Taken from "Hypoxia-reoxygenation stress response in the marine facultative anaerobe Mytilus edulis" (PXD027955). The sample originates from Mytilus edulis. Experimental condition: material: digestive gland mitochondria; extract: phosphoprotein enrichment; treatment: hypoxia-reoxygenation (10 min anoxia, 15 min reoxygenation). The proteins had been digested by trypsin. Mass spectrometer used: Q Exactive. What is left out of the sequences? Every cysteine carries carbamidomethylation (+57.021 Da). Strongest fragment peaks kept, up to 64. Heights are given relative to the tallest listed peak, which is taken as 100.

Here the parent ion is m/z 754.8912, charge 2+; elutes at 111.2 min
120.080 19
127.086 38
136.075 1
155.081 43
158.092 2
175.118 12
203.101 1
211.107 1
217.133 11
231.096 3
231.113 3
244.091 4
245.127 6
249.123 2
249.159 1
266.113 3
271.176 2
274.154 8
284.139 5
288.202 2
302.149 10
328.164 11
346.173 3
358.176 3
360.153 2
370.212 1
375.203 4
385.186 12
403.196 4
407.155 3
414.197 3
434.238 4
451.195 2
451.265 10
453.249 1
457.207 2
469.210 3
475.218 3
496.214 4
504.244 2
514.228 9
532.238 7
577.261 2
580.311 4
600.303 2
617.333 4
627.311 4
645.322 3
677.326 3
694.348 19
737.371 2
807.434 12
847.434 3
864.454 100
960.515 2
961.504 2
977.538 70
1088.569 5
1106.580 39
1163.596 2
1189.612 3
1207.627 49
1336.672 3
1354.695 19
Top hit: GPFTEIGINEYLR
Estimated confidence: 99%
Modified residues: none; Theoretical neutral mass: 1507.7671 Da; Precursor error: +0.5 ppm; Matched intensity: 94%; Backbone bonds with an ion: 11 of 12; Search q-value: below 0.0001; Protein: protein disulfide-isomerase (MEDL_3783, A0A8S3PWP0); Taxon: Mytilus edulis; Neutral mass: 1507.768 Da
Peak identities: 175.12 = y1 | 288.20 = y2 | 451.27 = y3 | 580.31 = y4 | 694.35 = y5 | 807.43 = y6 | 864.45 = y7 | 977.54 = y8 | 1106.58 = y9 | 1207.63 = y10 | 1354.70 = y11 | 155.08 = b2 | 302.15 = b3 | 403.20 = b4 | 532.24 = b5 | 645.32 = b6 | 158.09 = y1-NH3 | 271.18 = y2-NH3 | 434.24 = y3-NH3 | 677.33 = y5-NH3 | 847.43 = y7-NH3 | 960.52 = y8-NH3 | 1088.57 = y9-H2O | 1189.61 = y10-H2O | 284.14 = b3-H2O | 385.19 = b4-H2O | 514.23 = b5-H2O | 627.31 = b6-H2O | 127.09 = a2 | 274.15 = a3 | 375.20 = a4 | 504.24 = a5 | 203.10 = int. TE-CO | 217.13 = int. PF-CO | 231.10 = int. TE | 231.11 = int. FT-H2O | 244.09 = int. NE | 245.13 = int. PF | 249.12 = int. FT | 328.16 = int. PFT-H2O | 346.17 = int. PFT | 407.16 = int. NEY | 414.20 = int. GINE | 475.22 = int. PFTE | 120.08 = imm F | 136.08 = imm Y